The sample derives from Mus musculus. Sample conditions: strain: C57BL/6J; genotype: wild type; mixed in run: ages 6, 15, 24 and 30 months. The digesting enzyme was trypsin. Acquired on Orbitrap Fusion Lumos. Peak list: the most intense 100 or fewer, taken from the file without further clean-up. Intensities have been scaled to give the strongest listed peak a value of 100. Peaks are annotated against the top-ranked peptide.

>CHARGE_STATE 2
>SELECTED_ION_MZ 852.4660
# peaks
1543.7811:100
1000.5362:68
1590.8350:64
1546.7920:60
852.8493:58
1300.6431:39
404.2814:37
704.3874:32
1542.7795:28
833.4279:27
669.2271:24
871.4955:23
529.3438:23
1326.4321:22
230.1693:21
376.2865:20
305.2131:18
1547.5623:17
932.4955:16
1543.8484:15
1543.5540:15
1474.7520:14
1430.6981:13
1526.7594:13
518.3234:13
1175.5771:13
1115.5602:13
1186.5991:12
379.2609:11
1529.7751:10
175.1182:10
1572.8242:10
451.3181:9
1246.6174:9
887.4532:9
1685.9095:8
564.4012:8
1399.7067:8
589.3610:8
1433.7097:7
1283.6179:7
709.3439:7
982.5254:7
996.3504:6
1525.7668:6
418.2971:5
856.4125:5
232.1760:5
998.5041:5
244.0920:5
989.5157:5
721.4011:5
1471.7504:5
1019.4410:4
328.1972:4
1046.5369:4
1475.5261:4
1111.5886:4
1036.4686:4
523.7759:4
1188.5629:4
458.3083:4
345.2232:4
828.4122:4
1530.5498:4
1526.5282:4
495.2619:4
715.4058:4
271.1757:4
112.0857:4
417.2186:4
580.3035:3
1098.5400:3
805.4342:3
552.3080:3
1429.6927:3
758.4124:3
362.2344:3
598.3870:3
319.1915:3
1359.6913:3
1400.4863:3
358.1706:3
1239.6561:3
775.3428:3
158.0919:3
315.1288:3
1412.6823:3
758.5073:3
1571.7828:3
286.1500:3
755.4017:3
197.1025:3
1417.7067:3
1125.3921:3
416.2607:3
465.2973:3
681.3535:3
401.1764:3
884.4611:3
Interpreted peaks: 1000.54 y10 | 1300.64 y13 | 404.28 b1 | 704.39 b4 | 833.43 b5 | 871.50 y9 | 529.34 y5 | 376.29 a1 | 305.21 tag ion | 932.50 b6 | 518.32 b2 | 1175.58 b9 | 1115.56 y11 | 1186.60 y12 | 1572.82 b13 | 1246.62 b10 | 1399.71 b12-NH3 | 589.36 b3 | 1283.62 y13-NH3 | 982.53 y10-H2O | 244.09 GGE internal | 989.52 b7 | 328.20 y3-NH3 | 1046.54 b8 | 458.31 y4 | 345.22 y3 | 715.41 y7 | 271.18 y2-NH3 | 112.09 imm R-NH3 | 1098.54 y11-NH3 | 805.43 a5 | 1359.69 b11 | 315.13 GGEA internal | 755.40 y8-NH3
Top hit: [+304.2071]-VNADEVGGEALGRL (99%)
Mods: a TMTpro tag on the N-terminus
Molecular formula: C66[13C]7H123N19[15N]2O25
Precursor mass error: -0.0 ppm
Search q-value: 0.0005
Order taken from the database: G12-R13